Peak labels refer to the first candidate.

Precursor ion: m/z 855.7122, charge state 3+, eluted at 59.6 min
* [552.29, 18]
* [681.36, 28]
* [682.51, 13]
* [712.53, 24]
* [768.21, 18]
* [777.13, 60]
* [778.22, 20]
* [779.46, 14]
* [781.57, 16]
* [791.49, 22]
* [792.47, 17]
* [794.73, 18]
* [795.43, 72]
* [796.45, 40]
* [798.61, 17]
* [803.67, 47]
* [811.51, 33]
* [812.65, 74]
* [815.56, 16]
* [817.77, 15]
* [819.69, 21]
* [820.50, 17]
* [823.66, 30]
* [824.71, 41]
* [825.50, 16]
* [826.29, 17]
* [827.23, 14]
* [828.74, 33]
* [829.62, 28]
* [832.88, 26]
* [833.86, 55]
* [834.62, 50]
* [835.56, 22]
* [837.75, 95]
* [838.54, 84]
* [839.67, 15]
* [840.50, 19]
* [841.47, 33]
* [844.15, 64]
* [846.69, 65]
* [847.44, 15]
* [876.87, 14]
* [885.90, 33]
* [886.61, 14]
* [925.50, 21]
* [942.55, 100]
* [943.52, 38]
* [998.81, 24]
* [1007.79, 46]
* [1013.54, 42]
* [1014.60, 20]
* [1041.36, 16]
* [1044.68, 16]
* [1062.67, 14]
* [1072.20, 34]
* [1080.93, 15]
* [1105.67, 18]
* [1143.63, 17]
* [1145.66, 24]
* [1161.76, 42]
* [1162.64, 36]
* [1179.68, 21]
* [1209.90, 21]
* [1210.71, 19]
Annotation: y4 (552.29); y5 +E (681.36); y6 +N (795.43); y7 +F (942.55); y8 +A (1013.54); y17^2 (1041.36); y18^2 +E (1105.67); b10 (1179.68); b12^2 +DE (712.53); b13^2 +E (777.13); b14^2 +A (812.65); b15^2 +F (885.90); b17^2 +NE (1007.79); b18^2 +E (1072.20); b19^2 +M[Oxidation] (1145.66); y7-17 (925.50); b9-18 (1062.67); y5 M+1 (682.51); y6 M+1 (796.45); y7 M+1 (943.52); y8 M+1 (1014.60)
Match: EILEEEHLSVDEEAFNEEM[Oxidation]EK
Estimated confidence: 99%
Alternatives: nothing close
Modified residues: oxidation on M19
Share of listed intensity explained: 38%
Precursor neutral mass: 2564.115 Da
Stretches of unproven order: E1-L3, E5-V10, D11-E12, E20-K21

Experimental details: Species: Clostridioides difficile 630. Experimental condition: strain: 630Δerm; material: cells; extract: cytosolic protein fraction; medium: brain heart infusion (BHI) complex medium; time: early stationary phase; internal standard: 15N-labelled cells grown on 15N-CDCM. The protease used was trypsin. Instrument: LTQ Orbitrap Velos (fragmentation by CID). Fragment masses are of low resolution, good to about 0.5 m/z.